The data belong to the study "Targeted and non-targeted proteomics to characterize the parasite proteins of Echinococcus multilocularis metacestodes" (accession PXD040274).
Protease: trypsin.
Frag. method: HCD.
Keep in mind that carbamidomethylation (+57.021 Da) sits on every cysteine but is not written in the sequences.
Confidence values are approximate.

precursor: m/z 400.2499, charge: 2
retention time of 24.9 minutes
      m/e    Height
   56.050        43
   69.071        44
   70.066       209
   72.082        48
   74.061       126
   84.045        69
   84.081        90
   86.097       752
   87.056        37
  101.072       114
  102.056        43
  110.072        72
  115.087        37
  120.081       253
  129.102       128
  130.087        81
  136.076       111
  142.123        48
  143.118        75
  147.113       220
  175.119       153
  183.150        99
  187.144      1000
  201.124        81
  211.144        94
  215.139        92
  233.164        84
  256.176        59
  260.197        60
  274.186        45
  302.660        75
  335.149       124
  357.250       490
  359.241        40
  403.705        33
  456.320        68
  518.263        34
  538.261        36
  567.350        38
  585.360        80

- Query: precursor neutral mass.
  First m/z − 1.00728, then × 2: 798.485 Da.

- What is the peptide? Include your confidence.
  TIEVPLK 99%

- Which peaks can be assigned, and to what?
  147.113 is y1, 260.197 is y2, 357.250 is y3, 456.320 is y4, 585.360 is y5, 215.139 is b2, 129.102 is y1-H2O, 130.087 is y1-NH3, 567.350 is y5-H2O, 74.061 is a1, 187.144 is a2, 183.150 is int PL-CO, 211.144 is int PL, 70.066 is imm(P), 72.082 is imm(V), 84.045 is imm(E-H2O), 84.081 is imm(K-NH3), 86.097 is imm(L/I), 102.056 is imm(E)